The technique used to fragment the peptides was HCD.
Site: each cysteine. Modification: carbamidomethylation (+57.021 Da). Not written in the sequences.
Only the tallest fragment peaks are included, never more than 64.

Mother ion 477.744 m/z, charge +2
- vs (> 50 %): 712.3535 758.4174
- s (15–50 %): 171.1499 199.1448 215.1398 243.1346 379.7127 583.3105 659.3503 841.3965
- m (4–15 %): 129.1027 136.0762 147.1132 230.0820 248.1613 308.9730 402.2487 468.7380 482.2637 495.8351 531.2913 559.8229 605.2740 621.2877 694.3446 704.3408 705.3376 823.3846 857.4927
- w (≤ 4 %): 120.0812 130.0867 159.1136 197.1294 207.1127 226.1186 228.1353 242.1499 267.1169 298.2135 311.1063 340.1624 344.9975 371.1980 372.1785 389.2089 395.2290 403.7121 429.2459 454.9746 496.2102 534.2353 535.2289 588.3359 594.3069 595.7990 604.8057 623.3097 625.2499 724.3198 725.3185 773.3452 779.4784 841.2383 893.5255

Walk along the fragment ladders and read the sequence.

Converting the precursor at m/z 477.744 (2+) to neutral mass gives 953.473 Da.

y series, read from the C-terminus, starting from water plus a proton (19.018):
y1 147.1132: +128.0954 = K
y2 248.1613: +101.0481 = T
y3 395.2290: +147.0677 = F
y4 482.2637: +87.0347 = S
y5 583.3105: +101.0468 = T
y6 712.3535: +129.0430 = E
y7 841.3965: +129.0430 = perhaps E
From the last y ion to the intact peptide (MH+): 113.08 = L/I

b-ion series, N-terminus onward, starting at 1.007 (a proton):
b2 243.1346: +242.1273 = possibly E + L/I, or K + N (order not shown)
b3 372.1785: +129.0439 = E

What the steps support is L(129.0430 Da)ETSFTK; they leave the rest open. I and L are not distinguished.

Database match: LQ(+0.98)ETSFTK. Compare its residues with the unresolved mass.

Q(+0.98) accounts for the 129.0430 gap (calc. 129.043).
Total: 953.471 Da calculated, 953.473 Da from the precursor.

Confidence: 99%
Ions assigned: 147.1132 [y1+]; 248.1613 [y2+]; 395.2290 [y3+]; 482.2637 [y4+]; 583.3105 [y5+]; 712.3535 [y6+]; 841.3965 [y7+]; 243.1346 [b2+]; 372.1785 [b3+]; 129.1027 [y1-H2O+]; 130.0867 [y1-NH3+]; 694.3446 [y6-H2O+]; 823.3846 [y7-H2O+]; 215.1398 [a2+]; 468.7380 [prec-H2O++]; 120.0812 [Imm-F]